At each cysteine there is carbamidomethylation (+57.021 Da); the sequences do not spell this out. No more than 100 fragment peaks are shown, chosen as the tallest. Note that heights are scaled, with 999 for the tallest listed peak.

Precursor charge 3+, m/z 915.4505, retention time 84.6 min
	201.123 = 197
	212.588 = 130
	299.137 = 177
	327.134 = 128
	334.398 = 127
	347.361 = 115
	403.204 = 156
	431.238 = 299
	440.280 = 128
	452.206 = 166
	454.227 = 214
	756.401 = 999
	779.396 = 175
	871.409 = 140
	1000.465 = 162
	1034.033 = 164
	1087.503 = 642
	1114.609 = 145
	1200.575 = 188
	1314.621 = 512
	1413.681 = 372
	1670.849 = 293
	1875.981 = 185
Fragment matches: y3 (431.238); y6 (756.401); y7 (871.409); y8 (1000.465); y9 (1087.503); y10 (1200.575); y11 (1314.621); y12 (1413.681); y15 (1670.849); b5-H2O (454.227); int(SI) (201.123); int(YY-CO) (299.137); int(YY) (327.134); int(IVNL) (440.280)
Ranked matches:
1. TAEGLYYYLGSIVNLSEDPEVHFK [0.90]
Molecular formula: C127H186N28O40
Monoisotopic mass: 2743.3381 Da
Precursor error: -3.1 ppm
Explained intensity: 77%
From protein: Clathrin heavy chain (ASPBRDRAFT_75887, A0A1L9UI58)
Species: Aspergillus brasiliensis
Stretches of unproven order: T1-L9, G10-I12, P19-V21, H22-K24

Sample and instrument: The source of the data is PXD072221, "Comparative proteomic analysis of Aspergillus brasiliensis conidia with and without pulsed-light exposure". The material is from Aspergillus brasiliensis CBS 101740. Recorded for this sample: strain: CBS 101740; material: conidia; treatment: untreated control; dose: 0 J/cm2. Peptides were produced with trypsin as the protease. Mass spectrometer used: Q Exactive HF.